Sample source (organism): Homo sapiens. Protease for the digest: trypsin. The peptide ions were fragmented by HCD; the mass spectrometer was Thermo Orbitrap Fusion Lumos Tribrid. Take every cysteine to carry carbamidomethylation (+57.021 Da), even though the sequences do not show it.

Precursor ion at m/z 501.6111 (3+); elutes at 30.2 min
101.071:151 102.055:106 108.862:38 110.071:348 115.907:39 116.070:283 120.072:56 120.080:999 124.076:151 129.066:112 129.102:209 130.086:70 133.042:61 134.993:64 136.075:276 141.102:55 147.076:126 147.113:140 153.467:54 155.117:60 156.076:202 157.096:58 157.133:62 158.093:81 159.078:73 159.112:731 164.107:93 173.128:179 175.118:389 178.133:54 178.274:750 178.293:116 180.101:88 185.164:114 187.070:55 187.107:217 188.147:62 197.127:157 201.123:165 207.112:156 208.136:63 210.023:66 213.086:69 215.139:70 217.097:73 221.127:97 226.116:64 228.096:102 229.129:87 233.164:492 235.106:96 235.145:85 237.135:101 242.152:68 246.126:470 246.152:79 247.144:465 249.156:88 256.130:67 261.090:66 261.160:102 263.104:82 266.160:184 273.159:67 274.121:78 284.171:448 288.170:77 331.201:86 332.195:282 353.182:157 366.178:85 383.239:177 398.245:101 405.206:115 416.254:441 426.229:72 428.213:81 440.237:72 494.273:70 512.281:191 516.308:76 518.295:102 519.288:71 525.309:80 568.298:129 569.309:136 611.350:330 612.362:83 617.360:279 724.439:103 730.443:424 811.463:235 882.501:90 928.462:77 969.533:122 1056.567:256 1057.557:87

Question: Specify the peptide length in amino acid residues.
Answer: 14 residues long.

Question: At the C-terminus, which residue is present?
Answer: Lysine [K].

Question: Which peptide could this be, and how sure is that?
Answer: IFSVSSASLVEVHK
ID confidence: 99%

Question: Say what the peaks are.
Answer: imm E at 102.055; imm H at 110.071; imm F at 120.080; y1-H2O at 129.102; y1-NH3 at 130.086; y1 at 147.113; a2 at 233.164; b2 at 261.160; y2-H2O at 266.160; y2 at 284.171; internal EVH at 366.178; y3 at 383.239; y4-H2O at 494.273; y4 at 512.281; y11-H2O^2 at 569.309; y5 at 611.350; y6 at 724.439; y7 at 811.463; y8 at 882.501; y9 at 969.533; y10 at 1056.567